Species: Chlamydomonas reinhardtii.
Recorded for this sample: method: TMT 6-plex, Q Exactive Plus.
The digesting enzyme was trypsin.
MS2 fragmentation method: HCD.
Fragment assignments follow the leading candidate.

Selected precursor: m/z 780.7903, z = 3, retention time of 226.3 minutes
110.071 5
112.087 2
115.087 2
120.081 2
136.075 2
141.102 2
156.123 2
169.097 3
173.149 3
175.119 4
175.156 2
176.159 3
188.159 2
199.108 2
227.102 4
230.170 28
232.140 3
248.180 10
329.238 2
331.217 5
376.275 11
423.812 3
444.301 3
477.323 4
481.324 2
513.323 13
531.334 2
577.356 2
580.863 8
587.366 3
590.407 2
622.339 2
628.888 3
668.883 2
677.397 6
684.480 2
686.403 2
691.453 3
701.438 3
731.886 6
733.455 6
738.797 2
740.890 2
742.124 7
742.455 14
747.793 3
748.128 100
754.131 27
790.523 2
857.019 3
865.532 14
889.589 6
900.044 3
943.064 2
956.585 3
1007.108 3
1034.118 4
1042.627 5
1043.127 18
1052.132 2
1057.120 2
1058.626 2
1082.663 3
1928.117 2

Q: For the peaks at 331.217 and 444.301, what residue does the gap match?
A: The peaks are 113.084 apart, matching leucine or isoleucine (L/I) with residue mass 113.084.

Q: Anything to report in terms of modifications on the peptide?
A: Yes, record a TMT 6/10/11-plex tag on the N-terminus, phosphorylation on S3, a TMT 6/10/11-plex tag on K5 and a TMT 6/10/11-plex tag on K14.

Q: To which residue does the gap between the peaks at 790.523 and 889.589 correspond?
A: It works out to 99.066, which fits valine (V) (residue mass 99.068).

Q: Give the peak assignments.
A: 748.128 -> precursor-H3PO4 3+, 230.170 -> intact tag, 865.532 -> y11 2+, 513.323 -> b3-H3PO4, 376.275 -> y1, 580.863 -> y8 2+, 677.397 -> b8-H3PO4 2+, 889.589 -> y6, 331.217 -> b1, 477.323 -> y2, 1082.663 -> b6-H3PO4, 857.019 -> y11-NH3 2+, 444.301 -> b2, 691.453 -> y4, 956.585 -> y13-H3PO4 2+, 900.044 -> y12-H3PO4 2+, 577.356 -> y11 3+, 112.087 -> Imm-R-NH3, 790.523 -> y5, 590.407 -> y3

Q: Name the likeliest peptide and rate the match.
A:
#1 [TMT6plex]-TIS[Phospho]PK[TMT6plex]DRDVVTLTK[TMT6plex]: very strong